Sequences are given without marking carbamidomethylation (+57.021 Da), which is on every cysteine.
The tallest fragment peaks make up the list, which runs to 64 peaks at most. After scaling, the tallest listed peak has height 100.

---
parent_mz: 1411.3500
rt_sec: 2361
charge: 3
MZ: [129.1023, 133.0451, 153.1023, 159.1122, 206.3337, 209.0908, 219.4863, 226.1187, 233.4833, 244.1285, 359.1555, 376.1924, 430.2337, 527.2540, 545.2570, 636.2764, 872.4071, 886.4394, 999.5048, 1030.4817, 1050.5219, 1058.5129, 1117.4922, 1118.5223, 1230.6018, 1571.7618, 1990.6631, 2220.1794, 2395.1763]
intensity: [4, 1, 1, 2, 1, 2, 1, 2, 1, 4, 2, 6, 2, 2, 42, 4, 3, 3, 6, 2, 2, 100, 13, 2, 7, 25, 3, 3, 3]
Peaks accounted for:
* 376.1924 = y4
* 636.2764 = y6 +ME
* 872.4071 = y8 +HV
* 1030.4817 = y10 +GT
* 1117.4922 = y11 +S
* 1230.6018 = y12 +L
* 1571.7618 = y15 +PML
* 1058.5129 = y20++
* 1050.5219 = b19-NH3++
* 244.1285 = internal-DK
* 359.1555 = internal-DKD
Top hit: N(deam)DLKIDESSLTGESDQVRKSVDKDPMLLSGTHVMEGSGR
P(correct): 30%
Alternatives: NDLKIDESSLTGESDQ(deam)VRKSVDKDPMLLSGTHVMEGSGR (25%); NDLKIDESSLTGESDQVRKSVDKDPMLLSGTHVMEGSGR isolated at M+1 (5%); another sequence or form (40%)

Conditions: Sample organism: Homo sapiens. Acquired with HCD fragmentation.